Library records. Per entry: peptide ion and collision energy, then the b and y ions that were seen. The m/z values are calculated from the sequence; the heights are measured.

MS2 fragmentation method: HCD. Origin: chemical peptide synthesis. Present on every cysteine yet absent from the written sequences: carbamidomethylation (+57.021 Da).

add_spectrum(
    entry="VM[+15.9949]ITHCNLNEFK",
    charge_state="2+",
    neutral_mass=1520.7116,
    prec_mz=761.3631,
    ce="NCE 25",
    m_z=[147.11,247.11,294.18,360.20,423.22,461.24,531.25,537.27,550.25,581.77,598.30,614.78,638.31,650.35,688.31,711.83,758.33,764.39,872.38,924.42,985.46,1061.48,1099.50,1162.53,1228.54,1275.61,1375.61,1422.65],
    rel=[4512,7080,10000,3105,929,1951,2129,2233,1769,2568,1805,4360,7129,1031,1141,5747,768,2078,1140,6113,2167,7539,1617,7876,7285,6182,3040,507],
    label=["y1","b2","y2","b3","y3","b4","y8^2+","y4","b9^2+","y9^2+","b5","b10^2+","y10^2+","y5","b11^2+","y11^2+","b6","y6","b7","y7","b8","y8","b9","y9","b10","y10","b11","y11"]
)

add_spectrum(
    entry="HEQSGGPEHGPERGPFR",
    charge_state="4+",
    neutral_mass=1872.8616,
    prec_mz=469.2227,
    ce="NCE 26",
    m_z=[175.12,267.11,270.11,298.62,316.68,347.15,351.52,395.17,411.67,426.88,429.73,445.89,458.24,464.90,466.88,476.26,480.20,482.20,493.91,508.71,526.77,536.59,539.22,579.61,591.29,596.24,621.76,639.82,668.33,696.84,740.36,822.34],
    rel=[633,2668,444,636,933,543,4451,496,220,3901,2000,2227,10000,928,744,617,2666,272,943,657,8892,892,1365,1404,2245,5894,622,2742,1257,1245,2128,2260],
    label=["y1","b2","b5^2+","b6^2+","y5^2+","b7^2+","y9^3+","b3","b8^2+","y11^3+","y7^2+","y12^3+","y8^2+","y13^3+","b13^3+","y4","b9^2+","b4","y14^3+","b10^2+","y9^2+","y15^3+","b5","y16^3+","y10^2+","b6","b12^2+","y11^2+","y12^2+","y13^2+","y14^2+","b8"]
)

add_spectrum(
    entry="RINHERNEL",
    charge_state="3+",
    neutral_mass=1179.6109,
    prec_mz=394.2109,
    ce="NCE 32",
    m_z=[132.10,261.15,270.19,325.67,384.24,399.20,403.72,460.74,521.29,525.27,531.29,650.34,660.33,797.39,911.43],
    rel=[1882,1934,1992,864,10000,1207,1908,4075,2424,2346,3569,1001,6167,815,328],
    label=["y1","b4^2+","b2","b5^2+","b3","y6^2+","b6^2+","b7^2+","b4","b8^2+","y4","b5","y5","y6","y7"]
)